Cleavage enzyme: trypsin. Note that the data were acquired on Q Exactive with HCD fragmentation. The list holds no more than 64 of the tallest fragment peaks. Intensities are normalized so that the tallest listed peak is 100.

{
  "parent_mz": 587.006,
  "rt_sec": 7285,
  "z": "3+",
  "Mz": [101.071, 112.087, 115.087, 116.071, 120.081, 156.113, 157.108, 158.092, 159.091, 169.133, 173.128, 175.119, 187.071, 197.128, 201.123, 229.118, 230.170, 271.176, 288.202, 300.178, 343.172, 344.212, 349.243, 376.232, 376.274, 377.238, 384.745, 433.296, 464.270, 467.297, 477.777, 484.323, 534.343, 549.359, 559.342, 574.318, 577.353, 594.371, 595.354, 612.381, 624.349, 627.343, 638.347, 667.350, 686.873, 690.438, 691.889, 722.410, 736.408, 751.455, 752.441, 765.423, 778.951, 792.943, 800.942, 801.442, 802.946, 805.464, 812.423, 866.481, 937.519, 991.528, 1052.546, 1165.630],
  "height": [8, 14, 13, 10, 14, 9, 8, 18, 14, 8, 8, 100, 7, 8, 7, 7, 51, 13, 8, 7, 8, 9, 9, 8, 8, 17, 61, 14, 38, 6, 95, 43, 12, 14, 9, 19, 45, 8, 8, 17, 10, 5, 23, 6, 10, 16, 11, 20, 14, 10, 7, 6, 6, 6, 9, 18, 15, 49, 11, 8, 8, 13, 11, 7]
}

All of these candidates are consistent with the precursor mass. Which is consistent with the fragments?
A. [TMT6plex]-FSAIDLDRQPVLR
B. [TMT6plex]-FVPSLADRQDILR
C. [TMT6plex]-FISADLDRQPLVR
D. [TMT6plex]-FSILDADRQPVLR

D
b and y ions with a match: 14 for A, 6 for B, 12 for C and 18 for D.

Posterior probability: 0.99
Annotation: 101.071 imm Q, 112.087 imm R-NH3, 120.081 imm F, 157.108 y1-H2O, 158.092 y1-NH3, 169.133 int(PV-CO), 173.128 int(SI-CO), 175.119 y1, 187.071 int(DA), 197.128 int(PV), 201.123 int(SI), 229.118 int(LD), 230.170 tag ion, 271.176 y2-NH3, 288.202 y2, 343.172 int(ADR), 349.243 a1, 376.232 y6-NH3^2, 377.238 b1, 384.745 y6^2, 464.270 b2, 467.297 y4-NH3, 477.777 y8^2, 484.323 y4, 549.359 a3, 559.342 b3-H2O, 574.318 b8^2, 577.353 b3, 595.354 y5-NH3, 612.381 y5, 638.347 b9^2, 686.873 b10^2, 690.438 b4, 691.889 y12^2, 736.408 b11^2, 751.455 y6-NH3, 792.943 b12^2, 805.464 b5, 866.481 y7-NH3, 937.519 y8-NH3, 991.528 b7, 1052.546 y9-NH3, 1165.630 y10-NH3